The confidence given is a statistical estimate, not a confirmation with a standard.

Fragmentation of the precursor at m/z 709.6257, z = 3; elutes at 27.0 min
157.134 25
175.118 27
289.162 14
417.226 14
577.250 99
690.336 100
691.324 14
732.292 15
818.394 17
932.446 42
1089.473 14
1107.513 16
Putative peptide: AIC(+57.02)NSDAEC(+57.02)SSNQIC(+57.02)QNR (90%)
Modified residues: carbamidomethylation on C3, carbamidomethylation on C9 and carbamidomethylation on C15
Calculated mass: 2125.8575 Da
Precursor mass error: -1.1 ppm
Intensity explained: 93%
Bonds covered: 8 of 17
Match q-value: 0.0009
Organism: Nasonia vitripennis
Order not fixed by the main ion series: A1-A7, E8-S11
Peak annotations:
157.134	a2
175.118	y1
289.162	y2
417.226	y3
577.250	y4
690.336	y5
732.292	b7
818.394	y6
932.446	y7
1089.473	y9-NH3

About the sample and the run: Sample species: Nasonia vitripennis. The proteins underwent trypsin digestion. The instrument was Q Exactive HF.